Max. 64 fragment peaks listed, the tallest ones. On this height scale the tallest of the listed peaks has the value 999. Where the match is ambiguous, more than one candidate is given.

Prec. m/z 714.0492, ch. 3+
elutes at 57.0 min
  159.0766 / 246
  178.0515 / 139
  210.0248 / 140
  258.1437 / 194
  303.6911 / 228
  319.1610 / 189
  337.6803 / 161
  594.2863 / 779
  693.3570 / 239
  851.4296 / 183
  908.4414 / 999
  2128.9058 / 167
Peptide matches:
#1 TGVTALLTFGTGIGSAVFQDGK - 90%
PTMs: none
Elemental formula: C96H154N24O31
Monoisotopic mass: 2139.1212 Da
Precursor mass error: +2.1 ppm
Backbone bonds with an ion: 7 of 21
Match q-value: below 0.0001
Source protein: Polyphosphate glucokinase (RAM_13220, A0A9R0NUY5)
Location: 131-152
Neutral mass: 2139.126 Da
Stretches of unproven order: T1-G2, T4-I13, S15-A16, F18-Q19, D20-K22
Assignments: 159.08 (b2) | 258.14 (b3) | 319.16 (y3) | 594.29 (y5) | 693.36 (y6) | 851.43 (y8) | 908.44 (y9)

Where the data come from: The material is from Amycolatopsis mediterranei S699. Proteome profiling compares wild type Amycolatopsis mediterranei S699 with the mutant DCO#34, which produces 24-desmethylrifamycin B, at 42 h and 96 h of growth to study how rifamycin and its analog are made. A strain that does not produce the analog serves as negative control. Digestion was done with trypsin. The peptides were measured on Q Exactive.